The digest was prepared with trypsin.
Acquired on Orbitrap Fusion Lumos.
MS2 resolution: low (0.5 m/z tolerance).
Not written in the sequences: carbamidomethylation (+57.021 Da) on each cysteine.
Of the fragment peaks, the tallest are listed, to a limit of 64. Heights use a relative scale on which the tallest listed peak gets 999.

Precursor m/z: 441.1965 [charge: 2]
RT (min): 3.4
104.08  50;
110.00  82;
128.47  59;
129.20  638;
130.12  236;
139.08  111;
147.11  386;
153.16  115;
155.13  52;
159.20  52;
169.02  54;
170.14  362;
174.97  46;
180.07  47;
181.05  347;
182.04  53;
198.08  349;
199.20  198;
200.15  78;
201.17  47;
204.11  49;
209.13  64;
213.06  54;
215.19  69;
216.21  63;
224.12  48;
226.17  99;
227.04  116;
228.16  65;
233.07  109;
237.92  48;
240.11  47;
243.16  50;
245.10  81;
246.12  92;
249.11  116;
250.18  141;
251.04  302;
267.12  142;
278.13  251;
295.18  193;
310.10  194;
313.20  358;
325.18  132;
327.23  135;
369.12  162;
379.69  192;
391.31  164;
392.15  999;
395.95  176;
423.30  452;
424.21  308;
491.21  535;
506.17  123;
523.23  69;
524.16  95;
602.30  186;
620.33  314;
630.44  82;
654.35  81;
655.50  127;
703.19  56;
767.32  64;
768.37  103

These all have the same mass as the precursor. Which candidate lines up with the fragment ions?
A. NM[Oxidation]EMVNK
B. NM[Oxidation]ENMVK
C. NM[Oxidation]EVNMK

Answer: C

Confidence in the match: high
Assigned peaks: {"y1": 147.11, "y2": 278.13, "y3": 392.15, "y4": 491.21, "y4 2+": 246.12, "y5": 620.33, "y6": 767.32, "y5-H2O": 602.30, "b2-NH3": 245.10, "imm(M)": 104.08}